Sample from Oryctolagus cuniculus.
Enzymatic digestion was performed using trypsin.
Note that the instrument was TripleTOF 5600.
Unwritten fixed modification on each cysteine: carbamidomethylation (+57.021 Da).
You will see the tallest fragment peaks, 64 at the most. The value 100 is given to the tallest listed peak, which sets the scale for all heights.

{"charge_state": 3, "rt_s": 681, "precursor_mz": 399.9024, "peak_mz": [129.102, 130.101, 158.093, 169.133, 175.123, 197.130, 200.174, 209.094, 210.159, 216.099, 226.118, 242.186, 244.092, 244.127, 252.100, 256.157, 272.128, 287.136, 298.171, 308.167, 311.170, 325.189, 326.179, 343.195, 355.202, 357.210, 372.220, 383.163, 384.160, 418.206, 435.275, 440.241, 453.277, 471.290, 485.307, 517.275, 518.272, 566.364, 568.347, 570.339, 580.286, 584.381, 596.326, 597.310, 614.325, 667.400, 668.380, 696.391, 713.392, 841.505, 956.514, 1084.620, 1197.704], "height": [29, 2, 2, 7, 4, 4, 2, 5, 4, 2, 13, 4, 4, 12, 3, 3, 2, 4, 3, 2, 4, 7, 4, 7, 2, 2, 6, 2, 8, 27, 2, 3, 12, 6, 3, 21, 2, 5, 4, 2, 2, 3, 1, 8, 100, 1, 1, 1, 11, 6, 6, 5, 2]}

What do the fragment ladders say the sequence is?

The precursor ion at m/z 399.9024 carries charge 3+, so its neutral mass is 1196.685 Da.

y ions in order from the C-terminus, measured from water plus a proton (19.018):
y? 418.206: +399.188 = a gap, not read here
y? 517.275: +99.069 = V
y? 614.325: +97.050 = P
y? 713.392: +99.067 = V
y? 956.514: +243.122 = possibly D + K, or R + S (order not shown)
y? 1084.620: +128.106 = K
The whole peptide (MH+) lies 113.07 above the last y ion, matching L/I

b series, reading in from the N-terminus, initial value a proton (1.007):
b2 242.186: +241.179 = possibly K + L/I (order not shown)
b3 357.210: +115.024 = D
b4 485.307: +128.097 = K
b5 584.381: +99.074 = V

These steps get as far as LKDKVPV[gap 399.188], leaving the gaps open. L = Leu or Ile.

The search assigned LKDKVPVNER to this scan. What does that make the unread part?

The gap of 399.188 is NER, calculated 399.187.
The whole peptide comes to 1196.688 Da, against 1196.685 measured.

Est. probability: 0.99
Assigned peaks: 158.093 = y1-NH3, 169.133 = int(VP-CO), 197.130 = int(VP), 216.099 = int(NE-CO), 242.186 = b2, 244.092 = int(NE), 244.127 = int(KD), 287.136 = y2-NH3, 311.170 = int(PVN), 343.195 = int(DKV), 357.210 = b3, 418.206 = y3, 471.290 = int(KDKV), 485.307 = b4, 517.275 = y4, 566.364 = b5-H2O, 584.381 = b5, 596.326 = y5-H2O, 597.310 = y5-NH3, 614.325 = y5, 713.392 = y6, 956.514 = y8, 1084.620 = y9